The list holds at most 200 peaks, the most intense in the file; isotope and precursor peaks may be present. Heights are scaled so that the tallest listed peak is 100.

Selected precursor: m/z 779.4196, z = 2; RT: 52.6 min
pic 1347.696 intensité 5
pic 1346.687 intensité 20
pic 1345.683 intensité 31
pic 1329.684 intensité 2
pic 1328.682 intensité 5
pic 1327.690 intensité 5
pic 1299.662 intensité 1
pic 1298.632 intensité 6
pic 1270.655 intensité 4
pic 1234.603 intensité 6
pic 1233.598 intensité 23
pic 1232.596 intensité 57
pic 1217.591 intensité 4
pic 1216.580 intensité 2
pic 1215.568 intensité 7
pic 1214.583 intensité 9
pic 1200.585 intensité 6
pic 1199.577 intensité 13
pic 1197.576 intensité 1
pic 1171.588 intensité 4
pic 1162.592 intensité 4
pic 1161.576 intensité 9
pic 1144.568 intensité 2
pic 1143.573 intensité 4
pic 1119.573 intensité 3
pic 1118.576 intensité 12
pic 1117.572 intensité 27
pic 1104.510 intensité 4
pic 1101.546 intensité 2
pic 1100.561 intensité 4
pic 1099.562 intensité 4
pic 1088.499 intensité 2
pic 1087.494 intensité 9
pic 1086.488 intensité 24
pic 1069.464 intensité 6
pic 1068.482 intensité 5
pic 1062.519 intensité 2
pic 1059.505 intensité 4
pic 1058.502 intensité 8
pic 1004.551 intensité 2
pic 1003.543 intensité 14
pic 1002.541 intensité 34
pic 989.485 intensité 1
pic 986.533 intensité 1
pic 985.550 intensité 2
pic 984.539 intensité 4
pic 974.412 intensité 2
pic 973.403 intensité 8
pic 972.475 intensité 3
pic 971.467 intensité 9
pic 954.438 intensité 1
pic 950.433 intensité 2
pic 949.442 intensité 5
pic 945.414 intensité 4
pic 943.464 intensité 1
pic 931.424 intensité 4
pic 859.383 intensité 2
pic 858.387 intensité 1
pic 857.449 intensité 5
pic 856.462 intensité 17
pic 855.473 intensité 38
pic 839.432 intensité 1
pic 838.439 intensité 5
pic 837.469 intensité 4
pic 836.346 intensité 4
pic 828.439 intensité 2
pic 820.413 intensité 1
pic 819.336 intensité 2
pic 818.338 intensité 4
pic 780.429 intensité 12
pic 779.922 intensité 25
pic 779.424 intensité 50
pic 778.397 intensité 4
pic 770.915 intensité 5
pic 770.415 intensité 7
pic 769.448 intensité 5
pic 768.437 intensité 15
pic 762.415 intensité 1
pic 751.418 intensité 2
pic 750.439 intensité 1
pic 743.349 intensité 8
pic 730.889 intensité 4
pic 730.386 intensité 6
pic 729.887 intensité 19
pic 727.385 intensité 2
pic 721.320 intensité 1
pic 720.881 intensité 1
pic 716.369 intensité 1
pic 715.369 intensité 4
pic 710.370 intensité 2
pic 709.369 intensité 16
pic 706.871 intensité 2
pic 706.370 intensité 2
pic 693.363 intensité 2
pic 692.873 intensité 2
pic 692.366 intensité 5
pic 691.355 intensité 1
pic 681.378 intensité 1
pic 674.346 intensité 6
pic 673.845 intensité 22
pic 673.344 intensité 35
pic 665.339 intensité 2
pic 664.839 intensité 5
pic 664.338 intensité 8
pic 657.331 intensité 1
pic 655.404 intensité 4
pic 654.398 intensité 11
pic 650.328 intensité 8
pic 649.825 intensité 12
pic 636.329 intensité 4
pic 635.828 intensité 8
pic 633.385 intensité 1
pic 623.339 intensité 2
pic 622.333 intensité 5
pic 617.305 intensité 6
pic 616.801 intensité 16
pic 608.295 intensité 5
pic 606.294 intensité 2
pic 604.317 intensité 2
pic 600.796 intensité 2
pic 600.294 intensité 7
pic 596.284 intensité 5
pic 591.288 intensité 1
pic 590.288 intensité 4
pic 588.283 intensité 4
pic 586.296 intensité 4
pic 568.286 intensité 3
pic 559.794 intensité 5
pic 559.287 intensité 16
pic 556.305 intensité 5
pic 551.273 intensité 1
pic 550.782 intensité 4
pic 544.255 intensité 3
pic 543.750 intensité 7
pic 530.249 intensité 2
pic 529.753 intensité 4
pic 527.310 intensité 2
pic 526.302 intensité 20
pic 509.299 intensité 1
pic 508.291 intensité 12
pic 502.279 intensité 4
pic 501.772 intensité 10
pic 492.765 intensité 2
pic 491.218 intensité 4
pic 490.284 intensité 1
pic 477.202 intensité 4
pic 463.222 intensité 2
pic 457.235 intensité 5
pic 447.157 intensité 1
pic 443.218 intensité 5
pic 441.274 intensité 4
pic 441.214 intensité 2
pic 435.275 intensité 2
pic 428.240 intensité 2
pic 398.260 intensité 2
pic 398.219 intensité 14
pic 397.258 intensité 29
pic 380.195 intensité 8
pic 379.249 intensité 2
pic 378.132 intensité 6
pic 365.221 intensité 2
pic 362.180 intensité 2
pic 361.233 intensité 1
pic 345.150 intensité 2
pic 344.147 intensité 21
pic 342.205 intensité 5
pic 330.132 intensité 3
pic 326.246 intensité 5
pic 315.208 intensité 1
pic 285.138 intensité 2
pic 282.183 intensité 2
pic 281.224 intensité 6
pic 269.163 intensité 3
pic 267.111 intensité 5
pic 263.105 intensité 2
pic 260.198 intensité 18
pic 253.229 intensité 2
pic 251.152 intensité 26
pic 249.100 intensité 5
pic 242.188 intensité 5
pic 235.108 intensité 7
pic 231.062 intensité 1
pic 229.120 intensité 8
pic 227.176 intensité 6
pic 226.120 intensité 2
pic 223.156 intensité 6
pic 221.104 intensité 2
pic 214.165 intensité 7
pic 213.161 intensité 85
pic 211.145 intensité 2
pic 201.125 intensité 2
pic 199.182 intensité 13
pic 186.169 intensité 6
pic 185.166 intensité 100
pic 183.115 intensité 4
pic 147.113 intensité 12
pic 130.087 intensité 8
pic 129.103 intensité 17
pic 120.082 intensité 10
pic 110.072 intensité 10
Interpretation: VLIDDFSNKEHLK (secure)
Mass error: +3.1 ppm | Intensity explained: 75% | Cleavages seen: 12 of 12 | Protein's organism: Homo sapiens | Measured neutral mass: 1556.825 Da
Labelled peaks:
110.072 → immonium H
120.082 → immonium F
129.103 → y1-H2O
130.087 → y1-NH3
147.113 → y1
185.166 → a2
186.169 → a2 M+1
199.182 → internal LI-CO
201.125 → internal ID-CO
213.161 → b2
214.165 → b2 M+1
223.156 → internal HL-CO
227.176 → internal LI
229.120 → internal ID
231.062 → internal DD
235.108 → internal FS
242.188 → y2-H2O
249.100 → internal EH-H2O
251.152 → internal HL
260.198 → y2
263.105 → internal DF
267.111 → internal EH
326.246 → b3
342.205 → internal LID
344.147 → internal IDD
345.150 → internal IDD M+1
378.132 → internal DDF
379.249 → y3-H2O
380.195 → internal EHL
397.258 → y3
398.260 → y3 M+1
428.240 → y7++
441.274 → b4
457.235 → internal LIDD
491.218 → internal IDDF
492.765 → y8-H2O++
501.772 → y8++
502.279 → y8++ M+1
508.291 → y4-H2O
509.299 → y4-H2O M+1
526.302 → y4
527.310 → y4 M+1
556.305 → b5
559.287 → y9++
559.794 → y9++ M+1
608.295 → y10-NH3++
616.801 → y10++
617.305 → y10++ M+1
649.825 → b11++
650.328 → b11++ M+1
654.398 → y5
655.404 → y5 M+1
664.338 → y11-H2O++
664.839 → y11-H2O++ M+1
665.339 → y11-H2O++ M+2
673.344 → y11++
673.845 → y11++ M+1
674.346 → y11++ M+2
706.370 → b12++
706.871 → b12++ M+1
720.881 → y12-H2O++
729.887 → y12++
730.386 → y12++ M+1
730.889 → y12++ M+2
751.418 → y6-NH3
768.437 → y6
770.415 → precursor-H2O++
770.915 → precursor-H2O++ M+1
779.424 → precursor++
779.922 → precursor++ M+1
780.429 → precursor++ M+2
837.469 → y7-H2O
838.439 → y7-NH3
855.473 → y7
984.539 → y8-H2O
985.550 → y8-H2O M+1
1002.541 → y8
1003.543 → y8 M+1
1004.551 → y8 M+2
1099.562 → y9-H2O
1100.561 → y9-H2O M+1
1117.572 → y9
1118.576 → y9 M+1
1119.573 → y9 M+2
1143.573 → b10-H2O
1144.568 → b10-H2O M+1
1161.576 → b10
1214.583 → y10-H2O
1215.568 → y10-NH3
1216.580 → y10-NH3 M+1
1232.596 → y10
1233.598 → y10 M+1
1234.603 → y10 M+2
1270.655 → a11
1298.632 → b11
1345.683 → y11
1346.687 → y11 M+1
1347.696 → y11 M+2

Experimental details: The sample was sourced from Homo sapiens. Precursors were fragmented using HCD.